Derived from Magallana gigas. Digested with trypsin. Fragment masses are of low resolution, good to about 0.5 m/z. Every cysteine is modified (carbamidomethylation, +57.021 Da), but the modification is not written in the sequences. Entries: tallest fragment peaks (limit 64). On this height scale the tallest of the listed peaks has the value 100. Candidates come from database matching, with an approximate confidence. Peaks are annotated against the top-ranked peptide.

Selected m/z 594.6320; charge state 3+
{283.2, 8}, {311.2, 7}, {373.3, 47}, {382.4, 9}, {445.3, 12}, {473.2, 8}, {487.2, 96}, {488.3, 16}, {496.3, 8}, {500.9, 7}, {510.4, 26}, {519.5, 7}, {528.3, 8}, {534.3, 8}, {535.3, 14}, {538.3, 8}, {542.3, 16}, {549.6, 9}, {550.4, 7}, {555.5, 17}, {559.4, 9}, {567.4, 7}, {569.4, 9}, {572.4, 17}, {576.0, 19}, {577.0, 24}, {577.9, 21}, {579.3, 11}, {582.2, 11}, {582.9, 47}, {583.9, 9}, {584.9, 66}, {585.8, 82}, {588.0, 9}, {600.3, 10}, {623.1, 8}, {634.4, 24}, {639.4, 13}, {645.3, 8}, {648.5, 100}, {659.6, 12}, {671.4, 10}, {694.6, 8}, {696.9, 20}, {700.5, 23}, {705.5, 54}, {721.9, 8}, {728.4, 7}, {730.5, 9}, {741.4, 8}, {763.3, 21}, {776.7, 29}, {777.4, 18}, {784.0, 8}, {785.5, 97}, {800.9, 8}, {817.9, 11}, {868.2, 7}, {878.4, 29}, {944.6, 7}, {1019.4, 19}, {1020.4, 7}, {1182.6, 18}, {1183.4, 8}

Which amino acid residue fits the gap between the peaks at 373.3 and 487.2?
Delta = 113.9; match: asparagine (N) (residue mass 114.0).

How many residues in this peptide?
Peptide length = 14 residues.

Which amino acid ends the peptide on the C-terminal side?
R, that is, arginine.

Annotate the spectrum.
373.3,y(3)
382.4,y(6)++
487.2,y(4)
488.3,y(4) iso1
510.4,b(8)++
528.3,y(8)++
582.9,b(9)-H2O++
600.3,y(5)
639.4,b(10)-H2O++
648.5,b(10)++
705.5,b(11)++
728.4,y(11)++
763.3,y(6)
785.5,y(12)++
1019.4,b(8)
1020.4,b(8) iso1
1182.6,b(9)
1183.4,b(9) iso1

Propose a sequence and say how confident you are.
VINDREYEYLNPTR, probability 99%

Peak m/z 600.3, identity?
You are looking at y(5) at m/z 600.3, which corresponds to the last 5 residues (LNPTR), charge 1+.

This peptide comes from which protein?
Uncharacterized protein (CGI_10002067, K1QLN9), residues 621 to 634 (not unique: other genes encoding it, 2).